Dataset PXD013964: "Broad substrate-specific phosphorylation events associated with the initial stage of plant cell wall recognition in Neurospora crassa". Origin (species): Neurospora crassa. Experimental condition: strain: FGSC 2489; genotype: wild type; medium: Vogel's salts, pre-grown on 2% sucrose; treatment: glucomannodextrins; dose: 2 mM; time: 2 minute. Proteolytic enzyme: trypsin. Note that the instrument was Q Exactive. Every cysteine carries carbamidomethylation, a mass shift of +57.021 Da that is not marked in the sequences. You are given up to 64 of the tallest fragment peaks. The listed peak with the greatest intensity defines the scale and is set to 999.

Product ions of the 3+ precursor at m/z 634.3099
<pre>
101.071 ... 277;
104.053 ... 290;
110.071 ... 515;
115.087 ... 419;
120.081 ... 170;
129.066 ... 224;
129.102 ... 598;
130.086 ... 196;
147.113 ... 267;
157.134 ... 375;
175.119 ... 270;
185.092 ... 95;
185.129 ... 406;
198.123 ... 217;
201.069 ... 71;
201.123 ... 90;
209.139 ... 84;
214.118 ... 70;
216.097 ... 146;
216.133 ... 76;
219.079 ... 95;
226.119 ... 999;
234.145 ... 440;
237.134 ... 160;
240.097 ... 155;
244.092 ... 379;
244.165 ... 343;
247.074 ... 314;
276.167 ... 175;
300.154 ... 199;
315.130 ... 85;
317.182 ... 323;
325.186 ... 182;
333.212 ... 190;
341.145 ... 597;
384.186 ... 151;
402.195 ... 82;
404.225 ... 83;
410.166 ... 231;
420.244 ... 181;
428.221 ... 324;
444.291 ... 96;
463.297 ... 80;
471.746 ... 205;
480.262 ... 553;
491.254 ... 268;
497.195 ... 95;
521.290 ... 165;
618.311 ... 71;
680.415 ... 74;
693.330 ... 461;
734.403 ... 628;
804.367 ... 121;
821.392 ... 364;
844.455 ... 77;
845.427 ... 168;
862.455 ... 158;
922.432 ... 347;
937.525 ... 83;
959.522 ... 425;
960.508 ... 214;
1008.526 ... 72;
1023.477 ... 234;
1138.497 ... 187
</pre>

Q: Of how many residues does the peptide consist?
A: The peptide is 18 residues long.

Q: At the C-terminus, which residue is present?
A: Residue: lysine (K).

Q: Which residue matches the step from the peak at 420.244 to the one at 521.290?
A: The gap comes to 101.046. The residue that fits is threonine (T), residue mass 101.048.

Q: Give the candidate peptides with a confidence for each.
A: LADQPQDSSPQVNTSVSK
Chance of being right: 0.99

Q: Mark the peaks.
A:
m/z 101.071: immonium Q
m/z 129.102: y1-H2O
m/z 130.086: y1-NH3
m/z 147.113: y1
m/z 157.134: a2
m/z 185.129: b2
m/z 216.133: y2-H2O
m/z 234.145: y2
m/z 300.154: b3
m/z 315.130: int ADQ
m/z 325.186: int PQV
m/z 333.212: y3
m/z 341.145: int DQP
m/z 402.195: int VNTS
m/z 420.244: y4
m/z 428.221: b4
m/z 471.746: y9-NH3 2+
m/z 480.262: y9 2+
m/z 521.290: y5
m/z 618.311: y6-NH3
m/z 734.403: y7
m/z 844.455: y8-H2O
m/z 845.427: y8-NH3
m/z 862.455: y8
m/z 959.522: y9

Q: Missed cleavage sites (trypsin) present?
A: None.

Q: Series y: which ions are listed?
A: y1, y2, y3, y4, y5, y7, y8 and y9.

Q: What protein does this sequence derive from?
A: 3-isopropylmalate dehydratase (leu-2, Q7RZ87), residues 519 to 536.

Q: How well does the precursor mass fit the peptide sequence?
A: Error -5.0 ppm vs. calculated m/z 634.3131.